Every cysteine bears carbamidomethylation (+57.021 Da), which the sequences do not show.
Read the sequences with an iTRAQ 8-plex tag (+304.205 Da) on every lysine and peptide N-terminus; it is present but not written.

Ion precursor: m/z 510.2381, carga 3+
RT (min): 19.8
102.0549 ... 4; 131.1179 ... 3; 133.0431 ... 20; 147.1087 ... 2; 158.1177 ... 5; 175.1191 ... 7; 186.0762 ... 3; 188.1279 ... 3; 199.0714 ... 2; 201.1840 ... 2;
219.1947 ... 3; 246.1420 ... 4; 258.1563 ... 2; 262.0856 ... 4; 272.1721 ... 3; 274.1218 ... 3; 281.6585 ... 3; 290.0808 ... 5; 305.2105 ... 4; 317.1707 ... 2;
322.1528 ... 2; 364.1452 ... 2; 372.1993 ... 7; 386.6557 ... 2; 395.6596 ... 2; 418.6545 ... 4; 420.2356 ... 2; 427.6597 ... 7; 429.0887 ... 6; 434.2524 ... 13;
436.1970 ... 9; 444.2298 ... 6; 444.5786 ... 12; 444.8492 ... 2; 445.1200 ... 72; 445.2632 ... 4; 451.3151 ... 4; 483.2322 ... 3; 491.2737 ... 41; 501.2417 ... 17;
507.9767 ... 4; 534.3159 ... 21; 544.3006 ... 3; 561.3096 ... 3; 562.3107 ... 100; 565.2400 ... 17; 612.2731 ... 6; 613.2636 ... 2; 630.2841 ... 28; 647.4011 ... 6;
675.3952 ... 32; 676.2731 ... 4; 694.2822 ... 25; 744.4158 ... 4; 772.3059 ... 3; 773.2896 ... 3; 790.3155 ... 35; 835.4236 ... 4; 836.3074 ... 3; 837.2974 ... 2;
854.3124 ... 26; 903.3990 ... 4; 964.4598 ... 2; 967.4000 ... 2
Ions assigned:
102.0549	imm. E
133.0431	imm. C(cam)
175.1191	y1
258.1563	y2-CH4SO
262.0856	int(NM[Oxidation])
274.1218	y4-H2O++
290.0808	int(CE)
305.2105	whole tag
322.1528	y2
372.1993	y3-CH4SO
395.6596	y6-CH4SO++
418.6545	y6-H2O++
427.6597	y6++
434.2524	b1
436.1970	y3
491.2737	b2
501.2417	y4-CH4SO
534.3159	a3
544.3006	b3-H2O
562.3107	b3
565.2400	y4
630.2841	y5-CH4SO
647.4011	a4
675.3952	b4
676.2731	y5-H2O
694.2822	y5
790.3155	y6-CH4SO
835.4236	b5
836.3074	y6-H2O
837.2974	y6-NH3
854.3124	y6
903.3990	y7-CH4SO
964.4598	b6
967.4000	y7
Best candidate: EGALCEENM[Oxidation]R
Conf.: confident, 99%
PTMs: oxidation on M9
Error: -2.6 ppm
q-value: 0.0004
Observed mass: 1527.692 Da
Stretches of unproven order: none

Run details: The sample was sourced from Rattus rattus. Sample conditions: material: INS-1E insulinoma cells; strain: INS-1E. Digested with trypsin. Mass spectrometer LTQ Orbitrap Velos, fragmentation HCD.